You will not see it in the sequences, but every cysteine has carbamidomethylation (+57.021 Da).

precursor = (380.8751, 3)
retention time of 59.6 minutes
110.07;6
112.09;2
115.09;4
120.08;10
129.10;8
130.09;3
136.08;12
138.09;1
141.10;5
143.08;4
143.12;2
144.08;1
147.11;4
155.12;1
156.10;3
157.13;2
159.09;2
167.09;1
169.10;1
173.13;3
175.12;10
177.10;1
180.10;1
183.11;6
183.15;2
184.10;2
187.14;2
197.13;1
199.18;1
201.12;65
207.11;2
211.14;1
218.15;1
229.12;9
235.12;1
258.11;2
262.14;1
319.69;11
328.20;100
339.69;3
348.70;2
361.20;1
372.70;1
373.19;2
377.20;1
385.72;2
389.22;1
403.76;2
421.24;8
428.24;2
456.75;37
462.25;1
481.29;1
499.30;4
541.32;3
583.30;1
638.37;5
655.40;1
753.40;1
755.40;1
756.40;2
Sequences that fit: {"DLAADPLNRR": "99%"}
Precursor neutral mass: 1139.603 Da | Order not fixed by the main ion series: D1-L2, P6-R9
Interpreted peaks: 112.09 = R-NH3 immonium; 115.09 = int(AA-CO); 143.08 = int(AA); 175.12 = y1; 183.15 = int(PL-CO); 201.12 = a2; 211.14 = int(PL); 229.12 = b2; 258.11 = int(AAD); 319.69 = y5-NH3²⁺; 328.20 = y5²⁺; 377.20 = y6-NH3²⁺; 385.72 = y6²⁺; 421.24 = y7²⁺; 428.24 = y3-NH3; 456.75 = y8²⁺; 481.29 = int(PLNR); 541.32 = y4-NH3; 638.37 = y5-NH3; 655.40 = y5; 753.40 = y6-NH3

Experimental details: The origin of the sample is Mus musculus. The digesting enzyme was trypsin.